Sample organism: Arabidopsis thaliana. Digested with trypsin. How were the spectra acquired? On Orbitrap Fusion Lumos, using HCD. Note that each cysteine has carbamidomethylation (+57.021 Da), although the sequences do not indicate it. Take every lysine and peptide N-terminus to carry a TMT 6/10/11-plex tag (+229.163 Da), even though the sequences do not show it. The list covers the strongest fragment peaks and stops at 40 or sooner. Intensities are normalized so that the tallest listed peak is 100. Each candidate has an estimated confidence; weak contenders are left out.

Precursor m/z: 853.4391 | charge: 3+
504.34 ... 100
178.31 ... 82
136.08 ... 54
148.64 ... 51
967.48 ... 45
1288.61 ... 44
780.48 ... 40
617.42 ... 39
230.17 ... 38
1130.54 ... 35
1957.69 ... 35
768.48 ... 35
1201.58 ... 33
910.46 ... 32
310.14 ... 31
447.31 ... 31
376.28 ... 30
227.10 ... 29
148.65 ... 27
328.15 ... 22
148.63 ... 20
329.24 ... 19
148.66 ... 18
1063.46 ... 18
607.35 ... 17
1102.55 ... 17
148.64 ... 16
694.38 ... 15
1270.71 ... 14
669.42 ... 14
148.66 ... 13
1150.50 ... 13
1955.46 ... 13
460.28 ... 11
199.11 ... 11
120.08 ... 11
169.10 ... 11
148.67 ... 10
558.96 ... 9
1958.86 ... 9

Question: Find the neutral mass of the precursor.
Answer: 2557.295 Da, the result of (m/z minus 1.00728) times 3.

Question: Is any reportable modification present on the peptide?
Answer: Modifications to report: none.

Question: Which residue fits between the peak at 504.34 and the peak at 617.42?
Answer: Gap of 113.08 observed, consistent with residue mass 113.08 for leucine or isoleucine (L/I).

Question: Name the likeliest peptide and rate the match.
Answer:
1. VMFSTDGYASPETYYLGAK (very strong, 99%)

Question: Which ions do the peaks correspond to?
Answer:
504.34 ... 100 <y3+>
178.31 ... 82 <n/a>
136.08 ... 54 <Imm-Y>
148.64 ... 51 <n/a>
967.48 ... 45 <b7+>
1288.61 ... 44 <b10+>
780.48 ... 40 <y5+>
617.42 ... 39 <y4+>
230.17 ... 38 <whole tag>
1130.54 ... 35 <b8+>
1957.69 ... 35 <n/a>
768.48 ... 35 <n/a>
1201.58 ... 33 <b9+>
910.46 ... 32 <b6+>
310.14 ... 31 <int(PET-H2O)>
447.31 ... 31 <y2+>
376.28 ... 30 <y1+>
227.10 ... 29 <int(PE)>
148.65 ... 27 <n/a>
328.15 ... 22 <int(PET)>
148.63 ... 20 <n/a>
329.24 ... 19 <b1+>
148.66 ... 18 <n/a>
1063.46 ... 18 <n/a>
607.35 ... 17 <b3+>
1102.55 ... 17 <a8+>
148.64 ... 16 <n/a>
694.38 ... 15 <b4+>
1270.71 ... 14 <n/a>
669.42 ... 14 <n/a>
148.66 ... 13 <n/a>
1150.50 ... 13 <n/a>
1955.46 ... 13 <n/a>
460.28 ... 11 <b2+>
199.11 ... 11 <int(PE-CO)>
120.08 ... 11 <Imm-F>
169.10 ... 11 <n/a>
148.67 ... 10 <n/a>
558.96 ... 9 <n/a>
1958.86 ... 9 <n/a>
Probable second peptide in the scan: TVPAAVPAIVFLSGGQSEEEATR, 3+, precursor 853.47. Ions: 669.42 is b5+ | 768.48 is b6+ | 1063.46 is y10+ | 1150.50 is y11+